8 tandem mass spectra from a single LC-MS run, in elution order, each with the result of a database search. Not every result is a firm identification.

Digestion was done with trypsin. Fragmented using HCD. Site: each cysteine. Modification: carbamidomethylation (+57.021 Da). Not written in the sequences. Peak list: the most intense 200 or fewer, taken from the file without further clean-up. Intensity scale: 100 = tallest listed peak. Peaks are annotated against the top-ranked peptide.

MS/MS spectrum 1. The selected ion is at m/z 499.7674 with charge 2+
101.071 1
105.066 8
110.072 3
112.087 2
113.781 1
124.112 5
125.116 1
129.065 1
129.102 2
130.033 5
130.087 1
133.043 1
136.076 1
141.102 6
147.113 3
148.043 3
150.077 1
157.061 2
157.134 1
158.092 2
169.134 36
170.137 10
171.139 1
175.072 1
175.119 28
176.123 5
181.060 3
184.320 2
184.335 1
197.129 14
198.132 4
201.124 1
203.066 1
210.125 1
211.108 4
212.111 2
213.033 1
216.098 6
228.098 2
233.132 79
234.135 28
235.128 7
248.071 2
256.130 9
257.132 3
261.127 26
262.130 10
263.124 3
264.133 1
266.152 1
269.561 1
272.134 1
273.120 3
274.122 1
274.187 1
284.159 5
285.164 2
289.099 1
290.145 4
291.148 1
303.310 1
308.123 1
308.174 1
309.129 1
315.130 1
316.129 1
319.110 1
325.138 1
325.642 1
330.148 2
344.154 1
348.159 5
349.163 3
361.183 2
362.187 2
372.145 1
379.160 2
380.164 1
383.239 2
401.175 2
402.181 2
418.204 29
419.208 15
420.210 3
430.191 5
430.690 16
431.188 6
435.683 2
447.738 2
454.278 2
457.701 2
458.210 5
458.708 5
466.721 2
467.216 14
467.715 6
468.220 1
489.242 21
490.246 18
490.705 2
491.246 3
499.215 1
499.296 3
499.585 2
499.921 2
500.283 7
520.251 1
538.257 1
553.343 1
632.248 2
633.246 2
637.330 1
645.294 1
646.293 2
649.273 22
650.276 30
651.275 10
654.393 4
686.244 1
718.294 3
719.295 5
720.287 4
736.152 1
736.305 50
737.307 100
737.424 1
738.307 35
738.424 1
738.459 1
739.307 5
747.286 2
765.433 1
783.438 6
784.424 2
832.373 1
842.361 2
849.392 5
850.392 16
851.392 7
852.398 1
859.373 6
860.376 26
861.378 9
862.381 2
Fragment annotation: 101.071 [immonium Q]; 110.072 [immonium H]; 129.102 [y1-H2O+]; 130.087 [y1-NH3+]; 147.113 [y1+]; 216.098 [b2+]; 383.239 [y3+]; 418.204 [b8-NH3++]; 447.738 [y8-NH3++]; 454.278 [y4+]; 553.343 [y5+]; 654.393 [y6+]; 765.433 [y7-H2O+]; 783.438 [y7+]
Peptide call: SQETVAHVK 75%

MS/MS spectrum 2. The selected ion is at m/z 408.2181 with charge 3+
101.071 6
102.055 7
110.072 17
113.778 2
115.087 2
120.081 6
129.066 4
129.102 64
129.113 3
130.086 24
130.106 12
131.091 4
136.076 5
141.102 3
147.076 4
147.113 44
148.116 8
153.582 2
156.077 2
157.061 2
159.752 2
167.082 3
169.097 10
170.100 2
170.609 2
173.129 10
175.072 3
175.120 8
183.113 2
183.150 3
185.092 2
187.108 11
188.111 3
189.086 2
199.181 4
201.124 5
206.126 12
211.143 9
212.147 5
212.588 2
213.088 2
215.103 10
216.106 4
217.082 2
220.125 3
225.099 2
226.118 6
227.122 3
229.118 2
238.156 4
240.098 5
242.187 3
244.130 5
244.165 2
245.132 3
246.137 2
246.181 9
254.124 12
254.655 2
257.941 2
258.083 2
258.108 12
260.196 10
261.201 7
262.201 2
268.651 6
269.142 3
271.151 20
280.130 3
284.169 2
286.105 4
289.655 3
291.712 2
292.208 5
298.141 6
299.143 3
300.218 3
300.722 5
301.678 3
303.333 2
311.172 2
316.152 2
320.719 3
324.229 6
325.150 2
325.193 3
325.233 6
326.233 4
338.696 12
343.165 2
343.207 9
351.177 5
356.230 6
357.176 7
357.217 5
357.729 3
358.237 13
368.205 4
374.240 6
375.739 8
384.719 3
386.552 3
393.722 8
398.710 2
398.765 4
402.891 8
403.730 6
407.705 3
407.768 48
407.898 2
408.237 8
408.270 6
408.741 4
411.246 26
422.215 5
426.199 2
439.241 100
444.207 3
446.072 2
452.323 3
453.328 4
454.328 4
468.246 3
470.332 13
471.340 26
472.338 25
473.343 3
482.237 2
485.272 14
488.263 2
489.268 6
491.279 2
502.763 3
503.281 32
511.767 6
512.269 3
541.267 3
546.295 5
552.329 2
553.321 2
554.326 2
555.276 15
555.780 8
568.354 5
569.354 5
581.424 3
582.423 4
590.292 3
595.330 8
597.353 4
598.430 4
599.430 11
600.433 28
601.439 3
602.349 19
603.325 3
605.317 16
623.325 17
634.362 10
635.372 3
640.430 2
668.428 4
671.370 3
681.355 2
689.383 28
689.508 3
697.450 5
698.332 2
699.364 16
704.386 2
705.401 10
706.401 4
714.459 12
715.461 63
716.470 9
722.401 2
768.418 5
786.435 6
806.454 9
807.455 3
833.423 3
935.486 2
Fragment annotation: 102.055 [immonium E]; 129.113 [immonium R]; 136.076 [immonium Y]; 173.129 [a2+]; 175.120 [y1+]; 183.113 [b2-H2O+]; 201.124 [b2+]; 343.207 [y3+]; 403.730 [y7++]; 468.246 [y8++]; 502.763 [y9-H2O++]; 511.767 [y9++]; 512.269 [y9++ isotope]; 555.276 [y10++]; 555.780 [y10++ isotope]; 634.362 [y5+]; 705.401 [y6+]; 706.401 [y6+ isotope]; 806.454 [y7+]; 807.455 [y7+ isotope]; 935.486 [y8+]
Peptide call: ISSETAYKPAR 90%
Modifications: none
Theoretical neutral mass: 1221.6354 Da
Share of listed intensity explained: 10%

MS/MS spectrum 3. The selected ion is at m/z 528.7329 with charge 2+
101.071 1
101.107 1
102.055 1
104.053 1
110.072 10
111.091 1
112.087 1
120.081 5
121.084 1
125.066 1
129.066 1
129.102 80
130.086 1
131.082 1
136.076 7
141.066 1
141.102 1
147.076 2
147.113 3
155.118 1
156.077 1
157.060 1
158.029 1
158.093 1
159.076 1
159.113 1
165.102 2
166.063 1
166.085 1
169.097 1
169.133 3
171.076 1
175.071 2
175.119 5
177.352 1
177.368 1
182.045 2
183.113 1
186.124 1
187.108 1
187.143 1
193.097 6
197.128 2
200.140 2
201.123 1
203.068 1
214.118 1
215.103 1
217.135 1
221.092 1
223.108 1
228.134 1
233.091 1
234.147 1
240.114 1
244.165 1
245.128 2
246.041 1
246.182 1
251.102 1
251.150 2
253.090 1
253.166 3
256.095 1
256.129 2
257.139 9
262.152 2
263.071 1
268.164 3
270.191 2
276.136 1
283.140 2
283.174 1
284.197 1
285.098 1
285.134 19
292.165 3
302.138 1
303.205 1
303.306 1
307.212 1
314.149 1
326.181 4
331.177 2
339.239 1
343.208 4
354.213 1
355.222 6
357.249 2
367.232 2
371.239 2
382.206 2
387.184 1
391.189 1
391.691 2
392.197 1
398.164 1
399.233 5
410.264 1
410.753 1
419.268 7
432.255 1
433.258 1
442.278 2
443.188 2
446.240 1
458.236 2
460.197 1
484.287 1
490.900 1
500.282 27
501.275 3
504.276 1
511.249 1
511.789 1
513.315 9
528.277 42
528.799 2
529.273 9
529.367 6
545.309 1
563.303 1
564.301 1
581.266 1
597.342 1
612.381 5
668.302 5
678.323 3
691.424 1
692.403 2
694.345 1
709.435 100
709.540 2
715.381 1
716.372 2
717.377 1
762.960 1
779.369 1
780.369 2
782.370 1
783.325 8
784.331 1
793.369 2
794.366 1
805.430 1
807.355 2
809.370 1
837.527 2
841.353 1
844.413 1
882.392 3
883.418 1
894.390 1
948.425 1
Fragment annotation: 102.055 [immonium E]; 112.087 [immonium R-NH3]; 147.076 [a2+]; 157.060 [b2-H2O+]; 158.093 [y1-NH3+]; 175.071 [b2+]; 175.119 [y1+]; 256.129 [b3-H2O+]; 391.189 [y3+]; 581.266 [y4+]; 668.302 [y5+]; 783.325 [y6+]; 784.331 [y6+ isotope]; 882.392 [y7+]
Peptide call: SSVDSW[Trp->Kynurenin]SER 40%

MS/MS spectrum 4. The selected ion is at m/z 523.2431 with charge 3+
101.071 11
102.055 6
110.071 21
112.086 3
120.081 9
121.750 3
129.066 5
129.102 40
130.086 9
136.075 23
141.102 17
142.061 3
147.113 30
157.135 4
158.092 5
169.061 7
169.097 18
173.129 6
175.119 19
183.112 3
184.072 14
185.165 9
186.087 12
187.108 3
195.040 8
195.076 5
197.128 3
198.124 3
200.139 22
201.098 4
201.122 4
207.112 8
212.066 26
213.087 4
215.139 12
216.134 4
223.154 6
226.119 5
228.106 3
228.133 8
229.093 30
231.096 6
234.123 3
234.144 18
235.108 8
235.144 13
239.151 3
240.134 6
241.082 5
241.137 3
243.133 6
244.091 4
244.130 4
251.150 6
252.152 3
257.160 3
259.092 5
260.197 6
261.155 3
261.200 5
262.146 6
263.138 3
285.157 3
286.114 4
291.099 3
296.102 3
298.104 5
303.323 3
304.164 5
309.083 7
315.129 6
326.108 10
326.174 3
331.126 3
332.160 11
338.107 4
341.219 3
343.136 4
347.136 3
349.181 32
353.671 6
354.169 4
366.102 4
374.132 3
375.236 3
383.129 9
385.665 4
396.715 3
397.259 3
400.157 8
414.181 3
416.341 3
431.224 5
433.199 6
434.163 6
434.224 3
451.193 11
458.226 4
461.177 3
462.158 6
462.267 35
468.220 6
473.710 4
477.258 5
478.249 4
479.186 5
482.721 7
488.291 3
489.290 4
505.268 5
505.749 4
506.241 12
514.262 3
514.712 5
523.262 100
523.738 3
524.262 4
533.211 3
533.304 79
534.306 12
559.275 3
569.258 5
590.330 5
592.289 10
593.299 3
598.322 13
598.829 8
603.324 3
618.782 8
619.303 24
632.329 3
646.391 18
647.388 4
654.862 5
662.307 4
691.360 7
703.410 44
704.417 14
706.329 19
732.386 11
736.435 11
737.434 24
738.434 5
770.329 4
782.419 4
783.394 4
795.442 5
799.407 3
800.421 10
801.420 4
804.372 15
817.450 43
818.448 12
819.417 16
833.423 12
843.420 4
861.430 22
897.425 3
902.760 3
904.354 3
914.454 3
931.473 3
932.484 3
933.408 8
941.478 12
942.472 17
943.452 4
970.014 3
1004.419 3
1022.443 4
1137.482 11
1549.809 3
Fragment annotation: 129.102 [y1-H2O+]; 130.086 [y1-NH3+]; 136.075 [immonium Y]; 141.102 [a2+]; 147.113 [y1+]; 169.097 [b2+]; 216.134 [y2-H2O+]; 234.144 [y2+]; 304.164 [a3+]; 332.160 [b3+]; 396.715 [y7++]; 431.224 [b4+]; 477.258 [y4+]; 569.258 [y10++]; 592.289 [y5+]; 618.782 [y11++]; 691.360 [y6+]; 1022.443 [y9+]; 1137.482 [y10+]
Peptide call: PAYVDDDTVDKDSK 95%
Modifications: none
Theoretical neutral mass: 1566.7049 Da
Share of listed intensity explained: 15%

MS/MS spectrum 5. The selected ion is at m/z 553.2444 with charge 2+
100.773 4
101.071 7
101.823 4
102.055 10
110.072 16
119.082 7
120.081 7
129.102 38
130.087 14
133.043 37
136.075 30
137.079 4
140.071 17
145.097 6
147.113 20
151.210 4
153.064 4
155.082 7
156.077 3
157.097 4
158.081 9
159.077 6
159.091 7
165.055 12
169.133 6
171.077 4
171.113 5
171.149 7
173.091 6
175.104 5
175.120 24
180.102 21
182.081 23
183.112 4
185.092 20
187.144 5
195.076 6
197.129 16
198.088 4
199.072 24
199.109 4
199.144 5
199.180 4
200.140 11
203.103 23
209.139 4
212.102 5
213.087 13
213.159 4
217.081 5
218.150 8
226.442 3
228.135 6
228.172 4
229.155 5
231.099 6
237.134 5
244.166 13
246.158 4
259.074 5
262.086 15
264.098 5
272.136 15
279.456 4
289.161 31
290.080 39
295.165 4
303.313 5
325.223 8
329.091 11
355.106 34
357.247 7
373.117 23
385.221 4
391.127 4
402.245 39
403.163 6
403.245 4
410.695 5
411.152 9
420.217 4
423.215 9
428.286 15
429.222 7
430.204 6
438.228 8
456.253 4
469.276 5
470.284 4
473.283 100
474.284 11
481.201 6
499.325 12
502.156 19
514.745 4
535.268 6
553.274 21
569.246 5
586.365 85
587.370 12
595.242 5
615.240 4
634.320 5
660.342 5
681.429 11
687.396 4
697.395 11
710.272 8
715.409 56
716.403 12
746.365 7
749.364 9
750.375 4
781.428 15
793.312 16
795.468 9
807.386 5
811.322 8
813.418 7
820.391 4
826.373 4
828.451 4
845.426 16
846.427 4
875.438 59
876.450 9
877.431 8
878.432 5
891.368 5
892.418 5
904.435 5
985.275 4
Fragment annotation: 102.055 [immonium E]; 110.072 [immonium H]; 136.075 [immonium Y]; 137.079 [immonium Y isotope]; 182.081 [y1+]; 209.139 [a2+]; 237.134 [b2+]; 295.165 [y2+]; 481.201 [b4+]; 595.242 [b5+]; 710.272 [b6+]; 793.312 [b7-H2O+]; 811.322 [b7+]
Peptide call: HVDENDTLY 80%

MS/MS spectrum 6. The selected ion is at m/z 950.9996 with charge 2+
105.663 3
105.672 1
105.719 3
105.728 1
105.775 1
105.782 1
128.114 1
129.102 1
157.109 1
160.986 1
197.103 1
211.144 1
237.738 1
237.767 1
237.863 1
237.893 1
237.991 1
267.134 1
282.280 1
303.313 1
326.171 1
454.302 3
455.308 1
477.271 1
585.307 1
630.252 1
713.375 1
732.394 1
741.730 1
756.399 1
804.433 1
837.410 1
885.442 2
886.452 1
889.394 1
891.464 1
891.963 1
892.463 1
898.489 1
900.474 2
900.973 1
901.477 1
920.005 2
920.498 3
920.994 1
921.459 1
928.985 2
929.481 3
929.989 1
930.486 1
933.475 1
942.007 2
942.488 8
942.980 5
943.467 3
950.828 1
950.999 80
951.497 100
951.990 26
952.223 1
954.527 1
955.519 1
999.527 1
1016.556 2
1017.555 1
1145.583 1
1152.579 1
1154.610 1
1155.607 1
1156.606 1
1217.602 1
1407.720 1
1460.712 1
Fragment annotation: 197.103 [b2-NH3+]; 267.134 [y2+]; 477.271 [y4+]; 585.307 [b10++]; 732.394 [y7+]; 756.399 [b7+]; 885.442 [b8+]; 886.452 [b8+ isotope]; 891.464 [b16++]; 891.963 [b16++ isotope]; 892.463 [b16++ 2nd isotope]; 942.007 [p-H2O++]; 942.488 [p-NH3++]; 950.999 [p++]; 951.497 [p++ isotope]; 999.527 [y9-NH3+]; 1016.556 [y9+]; 1017.555 [y9+ isotope]; 1145.583 [y10+]; 1152.579 [b10-NH3+]; 1407.720 [b13-NH3+]; 1460.712 [y13+]
Peptide call: RGQVVSEEQRPGTPLFT 85%
Modifications: none
Theoretical neutral mass: 1899.9803 Da
Share of listed intensity explained: 72%

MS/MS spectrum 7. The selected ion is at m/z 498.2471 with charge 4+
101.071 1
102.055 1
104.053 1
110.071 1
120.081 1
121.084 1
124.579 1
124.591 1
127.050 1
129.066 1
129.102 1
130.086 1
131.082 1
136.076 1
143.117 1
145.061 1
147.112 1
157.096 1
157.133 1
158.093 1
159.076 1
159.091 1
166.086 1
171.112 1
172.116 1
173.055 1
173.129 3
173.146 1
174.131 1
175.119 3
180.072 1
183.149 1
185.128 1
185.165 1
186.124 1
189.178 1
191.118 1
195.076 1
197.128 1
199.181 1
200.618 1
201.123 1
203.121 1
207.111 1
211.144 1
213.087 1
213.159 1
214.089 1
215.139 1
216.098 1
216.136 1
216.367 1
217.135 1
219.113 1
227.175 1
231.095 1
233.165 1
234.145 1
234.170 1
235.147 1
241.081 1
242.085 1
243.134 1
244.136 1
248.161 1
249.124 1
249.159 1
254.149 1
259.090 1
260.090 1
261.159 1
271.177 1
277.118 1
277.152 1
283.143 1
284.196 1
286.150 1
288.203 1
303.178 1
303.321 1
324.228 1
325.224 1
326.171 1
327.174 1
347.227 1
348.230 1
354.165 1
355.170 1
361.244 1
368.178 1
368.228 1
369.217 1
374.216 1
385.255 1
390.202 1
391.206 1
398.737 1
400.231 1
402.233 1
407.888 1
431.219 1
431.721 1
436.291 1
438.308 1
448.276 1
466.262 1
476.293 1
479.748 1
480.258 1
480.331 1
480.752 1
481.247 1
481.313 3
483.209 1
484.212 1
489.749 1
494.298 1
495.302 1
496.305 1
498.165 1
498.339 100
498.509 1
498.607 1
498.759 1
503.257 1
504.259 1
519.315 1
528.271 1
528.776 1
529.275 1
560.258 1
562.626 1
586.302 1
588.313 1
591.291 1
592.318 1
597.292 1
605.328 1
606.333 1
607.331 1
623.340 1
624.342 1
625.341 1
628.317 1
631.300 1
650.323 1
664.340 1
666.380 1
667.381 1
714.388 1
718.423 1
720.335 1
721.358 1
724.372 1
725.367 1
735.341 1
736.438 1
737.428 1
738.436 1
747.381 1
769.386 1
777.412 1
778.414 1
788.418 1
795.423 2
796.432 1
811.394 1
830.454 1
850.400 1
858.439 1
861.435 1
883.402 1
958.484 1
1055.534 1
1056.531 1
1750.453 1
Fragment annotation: 101.071 [immonium Q]; 102.055 [immonium E]; 104.053 [immonium M]; 110.071 [immonium H]; 120.081 [immonium F]; 121.084 [immonium F isotope]; 145.061 [a2+]; 158.093 [y1-NH3+]; 173.055 [b2+]; 175.119 [y1+]; 200.618 [y3++]; 286.150 [y2-NH3+]; 303.178 [y2+]; 400.231 [y3+]; 431.219 [y8++]; 431.721 [y8++ isotope]; 479.748 [y9++]; 495.302 [y4-H2O+]; 496.305 [y4-H2O+ isotope]; 528.271 [y10++]; 528.776 [y10++ isotope]; 529.275 [y10++ 2nd isotope]; 592.318 [y11++]; 650.323 [y6-NH3+]; 714.388 [y13++]; 724.372 [y7+]; 861.435 [y8+]; 958.484 [y9+]; 1055.534 [y10+]; 1056.531 [y10+ isotope]
Peptide call: DGNEFMLKPPHGD[Dehydrated]GLPQR 85%
Modifications: dehydration on D13
Theoretical neutral mass: 1988.9527 Da
Share of listed intensity explained: 8%

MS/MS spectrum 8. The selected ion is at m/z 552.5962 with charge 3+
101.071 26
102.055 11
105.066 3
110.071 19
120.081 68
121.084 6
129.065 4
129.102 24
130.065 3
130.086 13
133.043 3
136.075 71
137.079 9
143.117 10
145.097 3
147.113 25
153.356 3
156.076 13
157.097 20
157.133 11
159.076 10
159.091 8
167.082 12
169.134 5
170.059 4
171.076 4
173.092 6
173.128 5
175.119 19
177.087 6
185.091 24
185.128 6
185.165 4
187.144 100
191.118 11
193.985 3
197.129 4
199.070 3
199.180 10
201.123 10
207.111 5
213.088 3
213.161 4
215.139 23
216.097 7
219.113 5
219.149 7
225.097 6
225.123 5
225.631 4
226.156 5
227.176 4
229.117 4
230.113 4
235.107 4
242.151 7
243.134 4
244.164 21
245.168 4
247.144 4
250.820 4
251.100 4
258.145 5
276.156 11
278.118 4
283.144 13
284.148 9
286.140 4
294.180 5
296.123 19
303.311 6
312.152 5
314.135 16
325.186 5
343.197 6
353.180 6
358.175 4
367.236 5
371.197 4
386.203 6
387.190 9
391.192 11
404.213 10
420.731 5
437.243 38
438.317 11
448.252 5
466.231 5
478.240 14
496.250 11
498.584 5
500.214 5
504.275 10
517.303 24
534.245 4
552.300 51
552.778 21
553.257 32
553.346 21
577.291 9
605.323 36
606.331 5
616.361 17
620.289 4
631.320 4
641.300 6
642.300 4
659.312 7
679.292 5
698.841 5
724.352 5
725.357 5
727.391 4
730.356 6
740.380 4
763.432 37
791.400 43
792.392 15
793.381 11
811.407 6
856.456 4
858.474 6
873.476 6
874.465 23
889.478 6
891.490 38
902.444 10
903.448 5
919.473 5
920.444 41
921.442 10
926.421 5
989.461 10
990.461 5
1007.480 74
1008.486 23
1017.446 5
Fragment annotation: 102.055 [immonium E]; 110.071 [immonium H]; 120.081 [immonium F]; 121.084 [immonium F isotope]; 129.102 [y1-H2O+]; 130.086 [y1-NH3+]; 136.075 [immonium Y]; 137.079 [immonium Y isotope]; 147.113 [y1+]; 225.097 [b2+]; 226.156 [y2-H2O+]; 244.164 [y2+]; 245.168 [y2+ isotope]; 258.145 [internal SVA]; 448.252 [y4+]; 478.240 [b5-H2O+]; 496.250 [b5+]; 577.291 [y5+]; 631.320 [a6+]; 641.300 [b6-H2O+]; 642.300 [b6-H2O+ isotope]; 659.312 [b6+]; 724.352 [y6+]; 725.357 [y6+ isotope]; 730.356 [b7+]; 793.381 [y7-H2O+]; 811.407 [y7+]; 926.421 [y8+]
Peptide call: HSVATYADSFEGFPK 99%
Modifications: none
Theoretical neutral mass: 1654.7627 Da
Share of listed intensity explained: 23%